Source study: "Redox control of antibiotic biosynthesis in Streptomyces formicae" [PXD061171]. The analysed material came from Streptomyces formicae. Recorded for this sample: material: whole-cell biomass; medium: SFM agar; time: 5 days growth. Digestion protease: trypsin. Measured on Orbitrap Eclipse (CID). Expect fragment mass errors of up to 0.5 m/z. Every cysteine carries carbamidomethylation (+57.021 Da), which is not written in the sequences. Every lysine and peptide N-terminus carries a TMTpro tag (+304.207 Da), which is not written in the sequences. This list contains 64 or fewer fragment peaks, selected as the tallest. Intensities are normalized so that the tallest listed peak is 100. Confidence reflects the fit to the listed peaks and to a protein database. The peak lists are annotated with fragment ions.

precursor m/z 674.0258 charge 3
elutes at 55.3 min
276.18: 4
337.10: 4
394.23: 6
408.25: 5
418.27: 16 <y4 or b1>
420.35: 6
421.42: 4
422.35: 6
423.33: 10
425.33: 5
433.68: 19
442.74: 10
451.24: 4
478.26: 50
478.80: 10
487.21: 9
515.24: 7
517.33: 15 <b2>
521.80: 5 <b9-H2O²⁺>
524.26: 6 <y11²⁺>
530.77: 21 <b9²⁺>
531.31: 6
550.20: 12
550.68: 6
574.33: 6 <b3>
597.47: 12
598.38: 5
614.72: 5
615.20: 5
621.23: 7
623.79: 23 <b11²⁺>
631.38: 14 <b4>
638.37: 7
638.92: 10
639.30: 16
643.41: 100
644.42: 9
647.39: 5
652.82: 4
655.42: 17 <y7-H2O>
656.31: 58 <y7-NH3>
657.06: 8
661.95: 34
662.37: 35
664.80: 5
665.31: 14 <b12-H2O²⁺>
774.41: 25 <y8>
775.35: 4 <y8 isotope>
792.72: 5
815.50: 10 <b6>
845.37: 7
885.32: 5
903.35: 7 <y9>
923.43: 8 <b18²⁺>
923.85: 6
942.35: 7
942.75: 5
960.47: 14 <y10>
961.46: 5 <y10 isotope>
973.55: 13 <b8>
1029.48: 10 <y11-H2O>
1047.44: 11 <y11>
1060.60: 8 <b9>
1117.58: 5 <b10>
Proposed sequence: LVGGPSSASGETPSASGVR (confidence 99%)
Modifications: only the fixed ones; Chemical formula: C78[13C]7H143N23[15N]2O31; Calculated monoisotopic mass: 2019.0557 Da; Precursor error: -0.1 ppm; Cleavages seen: 9 of 18; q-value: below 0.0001; Protein match: DNA 3'-5' helicase (KY5_5947c, A0A291QHP7); Position in protein: 17-35; Organism: Streptomyces formicae; Precursor neutral mass: 2019.056 Da; Residues the ladder does not order: L1-V2, P5-S6, S7-A8, T12-V18